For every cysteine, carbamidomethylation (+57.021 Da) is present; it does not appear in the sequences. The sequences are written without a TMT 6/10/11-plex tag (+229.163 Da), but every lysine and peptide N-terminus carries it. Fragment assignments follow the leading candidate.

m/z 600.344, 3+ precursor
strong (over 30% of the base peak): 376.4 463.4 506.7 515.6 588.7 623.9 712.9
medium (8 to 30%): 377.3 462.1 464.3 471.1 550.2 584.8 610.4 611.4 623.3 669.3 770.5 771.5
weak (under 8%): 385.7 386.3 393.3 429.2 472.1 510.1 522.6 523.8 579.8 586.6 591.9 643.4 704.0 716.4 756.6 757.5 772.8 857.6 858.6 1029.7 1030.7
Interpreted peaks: 376.4 (y1 +K); 463.4 (y2 +S); 610.4 (y3 +F); 770.5 (y4 +C); 643.4 (b4); 756.6 (b5 +I); 857.6 (b6 +T); 1029.7 (b8 +TA); 515.6 (b8(2+)); 669.3 (b10(2+) +CF); 712.9 (b11(2+) +S); 506.7 (b8-18(2+)); 586.6 (b9-18(2+)); 377.3 (y1 iso1); 464.3 (y2 iso1)
Best match: TVNVITTACFSK (confidence 0.99)
Modified residues: only the fixed ones; Chemical formula: C74[13C]8H137N17[15N]2O23S; Matched intensity: 58%; Cleavages seen: 7 of 11; Protein: Protein SDA1 homolog (SDAD1, Q9NVU7); Location: 198-209; Protein's organism: Homo sapiens; Precursor neutral mass: 1798.010 Da

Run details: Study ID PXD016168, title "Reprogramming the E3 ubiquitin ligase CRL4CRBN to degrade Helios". This one is from Homo sapiens. enzyme=trypsin. The instrument in this experiment was Orbitrap Fusion Lumos; ions were fragmented by CID. Fragment masses are of low resolution, good to about 0.5 m/z.